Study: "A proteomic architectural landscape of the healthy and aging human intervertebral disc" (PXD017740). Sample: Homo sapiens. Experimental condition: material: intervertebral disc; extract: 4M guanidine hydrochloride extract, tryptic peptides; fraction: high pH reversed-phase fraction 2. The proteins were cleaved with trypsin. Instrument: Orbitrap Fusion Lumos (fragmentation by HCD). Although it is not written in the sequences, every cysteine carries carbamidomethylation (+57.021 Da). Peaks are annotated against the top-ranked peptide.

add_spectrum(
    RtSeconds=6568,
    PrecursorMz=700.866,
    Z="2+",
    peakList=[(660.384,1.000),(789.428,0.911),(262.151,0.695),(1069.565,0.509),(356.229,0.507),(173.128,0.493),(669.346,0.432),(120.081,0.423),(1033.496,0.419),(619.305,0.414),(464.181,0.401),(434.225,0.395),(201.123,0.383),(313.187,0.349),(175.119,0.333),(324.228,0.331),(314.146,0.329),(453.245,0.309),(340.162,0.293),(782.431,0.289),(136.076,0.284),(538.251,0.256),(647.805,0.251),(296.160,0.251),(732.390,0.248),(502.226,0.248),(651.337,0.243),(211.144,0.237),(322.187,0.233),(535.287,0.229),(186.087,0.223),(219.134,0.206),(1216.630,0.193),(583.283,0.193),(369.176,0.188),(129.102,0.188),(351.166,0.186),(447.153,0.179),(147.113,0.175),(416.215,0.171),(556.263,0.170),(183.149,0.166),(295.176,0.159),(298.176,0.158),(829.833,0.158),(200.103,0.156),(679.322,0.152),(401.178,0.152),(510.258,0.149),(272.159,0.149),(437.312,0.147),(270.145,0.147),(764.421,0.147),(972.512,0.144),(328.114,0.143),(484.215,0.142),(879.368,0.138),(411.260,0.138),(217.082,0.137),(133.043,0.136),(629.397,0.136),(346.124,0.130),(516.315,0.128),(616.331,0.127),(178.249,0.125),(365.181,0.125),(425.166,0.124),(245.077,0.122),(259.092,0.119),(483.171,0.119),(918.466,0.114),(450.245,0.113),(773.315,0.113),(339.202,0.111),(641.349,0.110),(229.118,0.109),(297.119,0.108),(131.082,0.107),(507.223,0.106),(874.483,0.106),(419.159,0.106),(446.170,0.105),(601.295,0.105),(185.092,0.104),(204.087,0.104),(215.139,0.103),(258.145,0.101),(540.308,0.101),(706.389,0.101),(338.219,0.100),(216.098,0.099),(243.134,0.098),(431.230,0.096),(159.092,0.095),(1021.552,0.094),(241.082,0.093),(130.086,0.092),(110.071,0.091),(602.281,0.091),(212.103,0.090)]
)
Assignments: 219.134 is y2, 434.225 is y4, 619.305 is y6, 732.390 is y7, 259.092 is b2, 346.124 is b3, 556.263 is b5, 669.346 is b6, 782.431 is b7, 201.123 is y2-H2O, 416.215 is y4-H2O, 601.295 is y6-H2O, 602.281 is y6-NH3, 241.082 is b2-H2O, 328.114 is b3-H2O, 425.166 is b4-H2O, 538.251 is b5-H2O, 651.337 is b6-H2O, 764.421 is b7-H2O, 641.349 is a6
Peptide: EESPLLIGQQSTV
Match confidence: 0.99
Modifications: none | Theoretical neutral mass: 1399.7195 Da | Share of listed intensity explained: 20% | Backbone bonds with an ion: 7 of 12 | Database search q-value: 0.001 | From protein: Fibronectin (FN1, P02751) | Residues: 1526-1538 | Taxon: Homo sapiens | Observed mass: 1399.717 Da